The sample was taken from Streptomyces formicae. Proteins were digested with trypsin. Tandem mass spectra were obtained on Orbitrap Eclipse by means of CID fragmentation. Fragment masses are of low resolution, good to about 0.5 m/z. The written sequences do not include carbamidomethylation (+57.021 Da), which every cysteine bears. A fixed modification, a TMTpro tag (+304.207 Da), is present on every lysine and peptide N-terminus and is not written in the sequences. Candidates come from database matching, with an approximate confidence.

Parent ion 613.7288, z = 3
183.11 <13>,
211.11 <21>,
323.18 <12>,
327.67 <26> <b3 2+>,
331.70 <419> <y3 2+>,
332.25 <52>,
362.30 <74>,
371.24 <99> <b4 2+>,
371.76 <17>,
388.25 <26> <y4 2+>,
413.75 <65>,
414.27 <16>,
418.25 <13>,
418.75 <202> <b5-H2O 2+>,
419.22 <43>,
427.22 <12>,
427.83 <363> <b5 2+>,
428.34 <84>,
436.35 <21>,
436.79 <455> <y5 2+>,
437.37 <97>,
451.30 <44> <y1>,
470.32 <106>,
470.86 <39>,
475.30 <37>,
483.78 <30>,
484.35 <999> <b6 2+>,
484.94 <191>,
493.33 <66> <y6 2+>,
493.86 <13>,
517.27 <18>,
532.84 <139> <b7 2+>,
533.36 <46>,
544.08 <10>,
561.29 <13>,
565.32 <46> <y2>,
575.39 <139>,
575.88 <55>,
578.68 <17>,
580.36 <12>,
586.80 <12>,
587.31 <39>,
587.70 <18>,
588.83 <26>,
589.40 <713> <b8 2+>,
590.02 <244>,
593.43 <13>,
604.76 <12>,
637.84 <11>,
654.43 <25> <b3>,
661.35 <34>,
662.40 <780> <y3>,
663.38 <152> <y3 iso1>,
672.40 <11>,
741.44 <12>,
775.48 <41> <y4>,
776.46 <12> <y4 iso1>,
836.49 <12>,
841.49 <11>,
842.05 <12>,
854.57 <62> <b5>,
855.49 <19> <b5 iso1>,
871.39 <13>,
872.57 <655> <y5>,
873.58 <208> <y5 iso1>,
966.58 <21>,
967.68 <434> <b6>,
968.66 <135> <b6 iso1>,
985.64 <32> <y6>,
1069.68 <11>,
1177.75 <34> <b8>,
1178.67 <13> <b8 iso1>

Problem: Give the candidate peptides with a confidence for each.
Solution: {"IVHSLLPLPNK": 0.99}